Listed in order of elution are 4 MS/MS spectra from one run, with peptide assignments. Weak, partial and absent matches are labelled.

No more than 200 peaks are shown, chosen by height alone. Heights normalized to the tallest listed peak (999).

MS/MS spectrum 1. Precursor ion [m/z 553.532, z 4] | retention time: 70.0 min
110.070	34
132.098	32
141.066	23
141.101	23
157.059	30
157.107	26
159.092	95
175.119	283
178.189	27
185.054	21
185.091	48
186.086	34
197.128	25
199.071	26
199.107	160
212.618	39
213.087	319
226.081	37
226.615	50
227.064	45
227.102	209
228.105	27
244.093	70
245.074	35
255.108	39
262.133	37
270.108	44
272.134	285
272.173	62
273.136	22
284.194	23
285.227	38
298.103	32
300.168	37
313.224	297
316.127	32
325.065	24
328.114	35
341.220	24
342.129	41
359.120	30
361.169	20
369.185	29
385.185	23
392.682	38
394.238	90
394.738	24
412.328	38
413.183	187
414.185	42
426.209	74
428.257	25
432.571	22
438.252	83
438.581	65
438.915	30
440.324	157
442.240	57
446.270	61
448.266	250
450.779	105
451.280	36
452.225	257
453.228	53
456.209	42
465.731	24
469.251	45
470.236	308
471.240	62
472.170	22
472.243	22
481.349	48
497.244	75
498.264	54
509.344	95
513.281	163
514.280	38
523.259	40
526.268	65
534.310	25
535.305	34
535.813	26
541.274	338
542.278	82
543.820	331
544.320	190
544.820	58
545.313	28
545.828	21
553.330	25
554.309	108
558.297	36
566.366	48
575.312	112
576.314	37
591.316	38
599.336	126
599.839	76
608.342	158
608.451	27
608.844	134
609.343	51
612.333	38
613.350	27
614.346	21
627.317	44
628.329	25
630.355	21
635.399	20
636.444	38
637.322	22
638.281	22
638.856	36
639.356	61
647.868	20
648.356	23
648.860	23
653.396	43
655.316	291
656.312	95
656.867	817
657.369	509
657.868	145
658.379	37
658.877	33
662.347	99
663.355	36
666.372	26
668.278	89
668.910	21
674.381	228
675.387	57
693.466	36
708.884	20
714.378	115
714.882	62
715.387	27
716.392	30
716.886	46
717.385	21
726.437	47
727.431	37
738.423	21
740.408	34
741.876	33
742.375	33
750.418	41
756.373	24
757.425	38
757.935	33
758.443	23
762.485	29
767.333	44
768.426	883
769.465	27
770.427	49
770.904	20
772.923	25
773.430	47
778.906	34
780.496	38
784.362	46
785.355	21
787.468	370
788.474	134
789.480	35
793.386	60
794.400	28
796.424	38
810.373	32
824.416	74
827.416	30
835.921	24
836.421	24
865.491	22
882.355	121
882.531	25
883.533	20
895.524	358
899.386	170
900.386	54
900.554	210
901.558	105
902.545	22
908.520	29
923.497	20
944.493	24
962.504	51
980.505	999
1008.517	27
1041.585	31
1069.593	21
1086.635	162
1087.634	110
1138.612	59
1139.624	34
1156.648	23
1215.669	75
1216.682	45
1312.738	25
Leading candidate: RDPTANEDPEWILVEK[+28.0313]DR
ID confidence: very likely
Cleavages seen: 15 of 17; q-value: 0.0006; Protein match: Reticulocalbin-2 (Rcn2, Q8BP92)
What each peak is: {"175.119": "y1", "446.270": "y3", "575.312": "y4", "674.381": "y5", "787.468": "y6", "394.238": "y6²⁺", "900.554": "y7", "450.779": "y7²⁺", "1086.635": "y8", "543.820": "y8²⁺", "1215.669": "y9", "608.342": "y9²⁺", "1312.738": "y10", "656.867": "y10²⁺", "438.252": "y10³⁺", "714.378": "y11²⁺", "778.906": "y12²⁺", "835.921": "y13²⁺", "272.134": "b2", "369.185": "b3", "470.236": "b4", "541.274": "b5", "655.316": "b6", "784.362": "b7", "392.682": "b7²⁺", "899.386": "b8", "157.107": "y1-H2O", "428.257": "y3-H2O", "558.297": "y4-NH3", "769.465": "y6-H2O", "882.531": "y7-H2O", "1069.593": "y8-NH3", "535.305": "y8-NH3²⁺", "599.336": "y9-H2O²⁺", "647.868": "y10-H2O²⁺", "648.356": "y10-NH3²⁺", "827.416": "y13-NH3²⁺", "255.108": "b2-NH3", "452.225": "b4-H2O", "226.615": "b4-H2O²⁺", "523.259": "b5-H2O", "262.133": "b5-H2O²⁺", "638.281": "b6-NH3", "767.333": "b7-NH3", "882.355": "b8-NH3", "442.240": "a4", "513.281": "a5", "627.317": "a6", "185.091": "int. DP-CO", "186.086": "int. AN", "199.107": "int. PT", "213.087": "int. DP", "226.081": "int. NE-H2O", "227.102": "int. PE", "244.093": "int. NE", "300.168": "int. WI", "316.127": "int. EW", "342.129": "int. EDP", "359.120": "int. NED", "413.183": "int. PEW", "526.268": "int. PEWI", "738.423": "int. PEWILV", "159.092": "immonium W", "228.105": "int. PE 13C", "273.136": "b2 13C", "394.738": "y6²⁺ 13C", "414.185": "int. PEW 13C", "451.280": "y7²⁺ 13C", "453.228": "b4-H2O 13C", "471.240": "b4 13C", "472.243": "b4 13C2", "514.280": "a5 13C", "542.278": "b5 13C", "544.320": "y8²⁺ 13C", "544.820": "y8²⁺ 13C2", "576.314": "y4 13C", "599.839": "y9-H2O²⁺ 13C", "608.844": "y9²⁺ 13C", "609.343": "y9²⁺ 13C2", "648.860": "y10-NH3²⁺ 13C", "657.369": "y10²⁺ 13C", "657.868": "y10²⁺ 13C2", "675.387": "y5 13C", "714.882": "y11²⁺ 13C", "715.387": "y11²⁺ 13C2", "788.474": "y6 13C", "789.480": "y6 13C2", "836.421": "y13²⁺ 13C", "883.533": "y7-H2O 13C", "900.386": "b8 13C", "901.558": "y7 13C", "1087.634": "y8 13C", "1216.682": "y9 13C"}

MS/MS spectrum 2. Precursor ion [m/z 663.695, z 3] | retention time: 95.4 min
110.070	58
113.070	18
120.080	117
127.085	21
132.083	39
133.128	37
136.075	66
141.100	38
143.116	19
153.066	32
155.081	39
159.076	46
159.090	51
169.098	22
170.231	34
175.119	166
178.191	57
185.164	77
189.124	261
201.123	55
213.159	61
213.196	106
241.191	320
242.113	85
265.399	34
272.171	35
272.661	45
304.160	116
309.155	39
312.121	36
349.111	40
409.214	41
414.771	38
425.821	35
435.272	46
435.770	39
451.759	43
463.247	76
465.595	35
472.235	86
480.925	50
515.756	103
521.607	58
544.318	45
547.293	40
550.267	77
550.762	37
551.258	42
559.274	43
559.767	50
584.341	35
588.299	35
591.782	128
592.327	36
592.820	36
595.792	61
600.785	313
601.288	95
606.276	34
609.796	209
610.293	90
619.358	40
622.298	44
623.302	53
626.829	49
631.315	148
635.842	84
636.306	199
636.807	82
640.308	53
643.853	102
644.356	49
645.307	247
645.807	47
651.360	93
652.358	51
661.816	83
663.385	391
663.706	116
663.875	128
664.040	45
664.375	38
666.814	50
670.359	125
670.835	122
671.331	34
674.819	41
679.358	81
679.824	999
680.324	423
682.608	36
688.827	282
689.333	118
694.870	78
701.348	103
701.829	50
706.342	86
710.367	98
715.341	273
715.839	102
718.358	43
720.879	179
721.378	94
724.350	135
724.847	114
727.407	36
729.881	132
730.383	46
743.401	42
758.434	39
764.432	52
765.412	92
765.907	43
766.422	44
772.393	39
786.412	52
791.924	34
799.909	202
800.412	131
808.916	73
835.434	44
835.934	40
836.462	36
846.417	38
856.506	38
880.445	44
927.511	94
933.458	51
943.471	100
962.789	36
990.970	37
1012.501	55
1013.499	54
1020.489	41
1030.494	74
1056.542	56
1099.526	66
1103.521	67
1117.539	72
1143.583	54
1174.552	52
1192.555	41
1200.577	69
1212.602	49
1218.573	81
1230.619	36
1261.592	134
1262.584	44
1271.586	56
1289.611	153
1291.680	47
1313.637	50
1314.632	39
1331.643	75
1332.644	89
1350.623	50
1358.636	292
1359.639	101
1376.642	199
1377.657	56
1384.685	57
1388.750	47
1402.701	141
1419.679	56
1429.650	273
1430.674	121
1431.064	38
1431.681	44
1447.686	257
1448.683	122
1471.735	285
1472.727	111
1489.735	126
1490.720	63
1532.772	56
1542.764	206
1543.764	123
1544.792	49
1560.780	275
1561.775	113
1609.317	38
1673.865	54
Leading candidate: [+28.0313]-VLPPNWK[+28.0313]YESSTASALVA
ID confidence: toss-up
What each peak is: {"189.124": "y2", "720.879": "y13²⁺", "241.191": "b2", "592.327": "b9²⁺", "635.842": "b10²⁺", "679.358": "b11²⁺", "729.881": "b12²⁺", "765.412": "b13²⁺", "808.916": "b14²⁺", "626.829": "b10-H2O²⁺", "670.359": "b11-H2O²⁺", "670.835": "b11-NH3²⁺", "799.909": "b14-H2O²⁺", "835.434": "b15-H2O²⁺", "213.196": "a2", "136.075": "immonium Y", "159.090": "immonium W", "671.331": "b11-NH3²⁺ 13C", "721.378": "y13²⁺ 13C", "730.383": "b12²⁺ 13C", "800.412": "b14-H2O²⁺ 13C", "835.934": "b15-H2O²⁺ 13C"}

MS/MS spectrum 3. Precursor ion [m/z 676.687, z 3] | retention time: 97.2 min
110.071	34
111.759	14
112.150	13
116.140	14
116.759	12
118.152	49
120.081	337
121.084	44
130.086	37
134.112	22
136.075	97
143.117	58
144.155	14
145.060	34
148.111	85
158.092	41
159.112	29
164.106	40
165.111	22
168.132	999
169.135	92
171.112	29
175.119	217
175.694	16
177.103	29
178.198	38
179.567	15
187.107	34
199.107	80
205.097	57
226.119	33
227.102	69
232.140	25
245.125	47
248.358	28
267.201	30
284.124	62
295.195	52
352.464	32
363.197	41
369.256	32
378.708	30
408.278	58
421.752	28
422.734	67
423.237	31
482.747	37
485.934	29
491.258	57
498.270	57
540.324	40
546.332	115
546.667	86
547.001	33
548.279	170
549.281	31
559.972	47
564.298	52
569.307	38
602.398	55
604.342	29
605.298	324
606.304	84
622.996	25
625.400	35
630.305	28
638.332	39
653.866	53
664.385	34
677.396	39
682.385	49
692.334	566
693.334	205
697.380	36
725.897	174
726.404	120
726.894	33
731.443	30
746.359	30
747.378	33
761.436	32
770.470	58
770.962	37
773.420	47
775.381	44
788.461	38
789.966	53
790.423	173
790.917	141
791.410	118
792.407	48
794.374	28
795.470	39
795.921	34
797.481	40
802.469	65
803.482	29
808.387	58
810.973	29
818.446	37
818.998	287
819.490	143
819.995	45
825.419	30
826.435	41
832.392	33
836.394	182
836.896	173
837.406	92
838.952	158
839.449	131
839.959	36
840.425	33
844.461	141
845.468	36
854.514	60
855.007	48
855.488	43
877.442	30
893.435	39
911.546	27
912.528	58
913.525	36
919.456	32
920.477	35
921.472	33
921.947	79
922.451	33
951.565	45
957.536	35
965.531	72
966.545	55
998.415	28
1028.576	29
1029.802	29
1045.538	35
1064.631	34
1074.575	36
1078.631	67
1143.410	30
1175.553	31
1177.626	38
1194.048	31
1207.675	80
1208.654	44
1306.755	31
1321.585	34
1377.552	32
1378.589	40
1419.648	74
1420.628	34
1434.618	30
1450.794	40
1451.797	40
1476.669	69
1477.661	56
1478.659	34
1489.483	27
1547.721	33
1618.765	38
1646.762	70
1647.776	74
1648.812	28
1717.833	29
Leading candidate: FGFPEGSVELYAEK[+28.0313]VATR
ID confidence: very likely
Cleavages seen: 13 of 17; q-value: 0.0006; Protein match: Small ribosomal subunit protein uS3 (Rps3, P62908)
What each peak is: {"175.119": "y1", "602.398": "y5", "731.443": "y6", "802.469": "y7", "965.531": "y8", "1078.631": "y9", "1207.675": "y10", "604.342": "y10²⁺", "1306.755": "y11", "653.866": "y11²⁺", "697.380": "y12²⁺", "1450.794": "y13", "725.897": "y13²⁺", "790.423": "y14²⁺", "838.952": "y15²⁺", "205.097": "b2", "158.092": "y1-NH3", "177.103": "a2", "284.124": "int. PEG", "120.081": "immonium F", "136.075": "immonium Y", "121.084": "immonium F 13C", "726.404": "y13²⁺ 13C", "839.449": "y15²⁺ 13C", "1451.797": "y13 13C"}

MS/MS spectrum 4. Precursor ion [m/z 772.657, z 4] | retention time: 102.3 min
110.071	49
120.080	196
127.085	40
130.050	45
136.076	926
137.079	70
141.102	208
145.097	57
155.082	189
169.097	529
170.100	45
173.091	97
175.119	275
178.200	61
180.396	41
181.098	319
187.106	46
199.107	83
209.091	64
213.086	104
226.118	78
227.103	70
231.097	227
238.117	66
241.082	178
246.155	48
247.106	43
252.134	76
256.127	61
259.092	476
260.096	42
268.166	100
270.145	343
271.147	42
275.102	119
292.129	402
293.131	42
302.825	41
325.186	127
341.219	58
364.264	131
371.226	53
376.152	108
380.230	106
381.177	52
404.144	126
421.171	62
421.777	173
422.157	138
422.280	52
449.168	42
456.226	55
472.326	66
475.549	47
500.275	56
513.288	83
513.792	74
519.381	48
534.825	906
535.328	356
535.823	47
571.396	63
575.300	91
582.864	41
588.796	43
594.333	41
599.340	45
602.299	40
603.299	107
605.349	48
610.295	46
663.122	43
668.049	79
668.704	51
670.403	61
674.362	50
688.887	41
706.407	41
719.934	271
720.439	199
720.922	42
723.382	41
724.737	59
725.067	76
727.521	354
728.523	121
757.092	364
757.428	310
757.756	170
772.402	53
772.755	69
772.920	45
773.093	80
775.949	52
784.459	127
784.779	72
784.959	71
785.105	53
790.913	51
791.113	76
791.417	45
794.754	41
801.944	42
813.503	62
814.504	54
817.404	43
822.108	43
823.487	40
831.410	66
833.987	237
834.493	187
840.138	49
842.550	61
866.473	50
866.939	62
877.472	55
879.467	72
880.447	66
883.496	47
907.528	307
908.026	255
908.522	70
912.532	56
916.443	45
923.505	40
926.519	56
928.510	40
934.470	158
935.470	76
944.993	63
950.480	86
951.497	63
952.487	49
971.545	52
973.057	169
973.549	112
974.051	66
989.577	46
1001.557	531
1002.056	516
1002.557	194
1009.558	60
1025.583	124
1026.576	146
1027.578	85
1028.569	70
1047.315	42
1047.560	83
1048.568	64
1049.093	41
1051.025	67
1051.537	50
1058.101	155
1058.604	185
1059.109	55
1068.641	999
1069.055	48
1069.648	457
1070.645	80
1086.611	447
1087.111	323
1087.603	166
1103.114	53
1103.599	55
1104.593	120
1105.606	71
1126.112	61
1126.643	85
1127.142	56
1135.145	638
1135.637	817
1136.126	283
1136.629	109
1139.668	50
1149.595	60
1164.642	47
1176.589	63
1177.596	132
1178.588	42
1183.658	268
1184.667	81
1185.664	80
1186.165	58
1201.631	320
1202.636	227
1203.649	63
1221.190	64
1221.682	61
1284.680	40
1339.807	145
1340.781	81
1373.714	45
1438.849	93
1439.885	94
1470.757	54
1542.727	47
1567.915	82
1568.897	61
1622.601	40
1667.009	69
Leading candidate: EEYQPATPGLGMFVEVK[+28.0313]DPEDK[+28.0313]VILAR
ID confidence: very likely
Cleavages seen: 21 of 26; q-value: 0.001; Protein match: Transmembrane emp24 domain-containing protein 9 (Tmed9, Q99KF1)
What each peak is: {"175.119": "y1", "246.155": "y2", "472.326": "y4", "571.396": "y5", "727.521": "y6", "364.264": "y6²⁺", "842.550": "y7", "421.777": "y7²⁺", "1068.641": "y9", "534.825": "y9²⁺", "1183.658": "y10", "1339.807": "y11", "670.403": "y11²⁺", "1438.849": "y12", "719.934": "y12²⁺", "1567.915": "y13", "784.459": "y13²⁺", "833.987": "y14²⁺", "907.528": "y15²⁺", "605.349": "y15³⁺", "973.057": "y16²⁺", "1001.557": "y17²⁺", "668.049": "y17³⁺", "1058.101": "y18²⁺", "1086.611": "y19²⁺", "724.737": "y19³⁺", "1135.145": "y20²⁺", "757.092": "y20³⁺", "1221.190": "y22²⁺", "259.092": "b2", "422.157": "b3", "775.949": "y13-NH3²⁺", "1049.093": "y18-H2O²⁺", "1126.643": "y20-NH3²⁺", "241.082": "b2-H2O", "404.144": "b3-H2O", "231.097": "a2", "127.085": "int. PG-CO", "141.102": "int. PA-CO", "145.097": "int. AT-CO", "155.082": "int. PG", "169.097": "int. PA", "173.091": "int. AT", "181.098": "int. TP-H2O", "199.107": "int. TP", "209.091": "int. PE-H2O", "213.086": "int. DP", "226.118": "int. QP", "227.103": "int. PE", "252.134": "int. PAT-H2O", "256.127": "int. TPG", "268.166": "int. PGL", "270.145": "int. PAT", "292.129": "int. YQ", "325.186": "int. PGLG", "421.171": "int. EYQ", "456.226": "int. PGLGM", "500.275": "int. EVK[+28.0313]D", "603.299": "int. PGLGMF", "120.080": "immonium F", "136.076": "immonium Y", "137.079": "immonium Y 13C", "170.100": "int. PA 13C", "260.096": "b2 13C", "271.147": "int. PAT 13C", "293.131": "int. YQ 13C", "422.280": "y7²⁺ 13C", "535.328": "y9²⁺ 13C", "720.439": "y12²⁺ 13C", "725.067": "y19³⁺ 13C", "728.523": "y6 13C", "757.428": "y20³⁺ 13C", "757.756": "y20³⁺ 13C2", "784.959": "y13²⁺ 13C", "834.493": "y14²⁺ 13C", "908.026": "y15²⁺ 13C", "908.522": "y15²⁺ 13C2", "1002.056": "y17²⁺ 13C", "1002.557": "y17²⁺ 13C2", "1058.604": "y18²⁺ 13C", "1059.109": "y18²⁺ 13C2", "1069.648": "y9 13C", "1070.645": "y9 13C2", "1087.111": "y19²⁺ 13C", "1127.142": "y20-NH3²⁺ 13C", "1135.637": "y20²⁺ 13C", "1184.667": "y10 13C", "1185.664": "y10 13C2", "1221.682": "y22²⁺ 13C"}

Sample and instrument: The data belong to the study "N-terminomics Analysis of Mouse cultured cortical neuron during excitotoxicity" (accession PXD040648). Species: Mus musculus. Experimental condition: strain: C57BL/6; material: primary cortical neurons (embryonic, 7 days in vitro); medium: neurobasal medium with B27; extract: N-terminal peptide enrichment (TAILS); fraction: fraction 2. Digestion was done with trypsin. Spectra were acquired by HCD fragmentation; the instrument was LTQ Orbitrap.